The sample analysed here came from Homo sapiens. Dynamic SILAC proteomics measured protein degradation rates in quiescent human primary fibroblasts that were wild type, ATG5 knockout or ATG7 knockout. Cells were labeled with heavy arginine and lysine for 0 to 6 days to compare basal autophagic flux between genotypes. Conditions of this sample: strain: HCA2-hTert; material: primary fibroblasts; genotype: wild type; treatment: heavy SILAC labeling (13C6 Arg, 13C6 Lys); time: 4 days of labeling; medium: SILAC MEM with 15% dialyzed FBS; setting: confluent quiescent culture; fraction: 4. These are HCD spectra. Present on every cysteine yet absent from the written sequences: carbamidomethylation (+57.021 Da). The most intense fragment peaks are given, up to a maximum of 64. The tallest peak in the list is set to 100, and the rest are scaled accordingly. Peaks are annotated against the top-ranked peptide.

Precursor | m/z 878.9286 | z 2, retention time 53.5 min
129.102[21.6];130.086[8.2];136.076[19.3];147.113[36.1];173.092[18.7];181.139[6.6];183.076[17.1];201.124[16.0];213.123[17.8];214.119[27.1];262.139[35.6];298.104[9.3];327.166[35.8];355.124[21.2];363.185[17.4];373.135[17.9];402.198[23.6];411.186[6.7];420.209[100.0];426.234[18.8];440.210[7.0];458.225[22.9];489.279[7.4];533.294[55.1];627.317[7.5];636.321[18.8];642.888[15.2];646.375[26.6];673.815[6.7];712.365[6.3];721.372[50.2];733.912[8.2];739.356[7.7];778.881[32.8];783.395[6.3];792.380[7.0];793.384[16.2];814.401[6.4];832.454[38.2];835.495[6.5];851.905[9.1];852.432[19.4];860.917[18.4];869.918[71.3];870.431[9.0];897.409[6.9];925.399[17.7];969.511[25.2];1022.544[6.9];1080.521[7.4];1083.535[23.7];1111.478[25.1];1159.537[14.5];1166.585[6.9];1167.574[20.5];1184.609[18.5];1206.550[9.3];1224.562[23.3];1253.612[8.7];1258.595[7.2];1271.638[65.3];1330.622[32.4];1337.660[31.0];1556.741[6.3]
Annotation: {"y1": 147.113, "y2": 262.139, "y3": 363.185, "y4": 420.209, "y5": 533.294, "y6": 646.375, "y7": 832.454, "y8": 969.511, "y10": 1184.609, "y11": 1271.638, "y11^2": 636.321, "y13^2": 721.372, "y14^2": 778.881, "y15^2": 814.401, "b4": 373.135, "b9": 925.399, "b10": 1111.478, "b11": 1224.562, "b12": 1337.660, "y1-18": 129.102, "y1-17": 130.086, "y4-18": 402.198, "y10-18": 1166.585, "y10-17": 1167.574, "y11-18": 1253.612, "y11-18^2": 627.317, "y13-18^2": 712.365, "b2-18": 183.076, "b3-18": 298.104, "b4-18": 355.124, "b11-18": 1206.550, "b14-18^2": 739.356, "a2": 173.092, "a9": 897.409, "precursor-18^2": 869.918, "int(LS)": 201.124}
Call: EADGLSTNHWLIGTDK
Certainty: 99%
Also possible: none found
PTMs: none | Formula: C76H117N21O27 | Calculated mass: 1755.8428 Da | Source protein: N-acetyl-D-glucosamine kinase (NAGK, Q9UJ70) | Precursor neutral mass: 1755.843 Da | Order taken from the database: T7-N8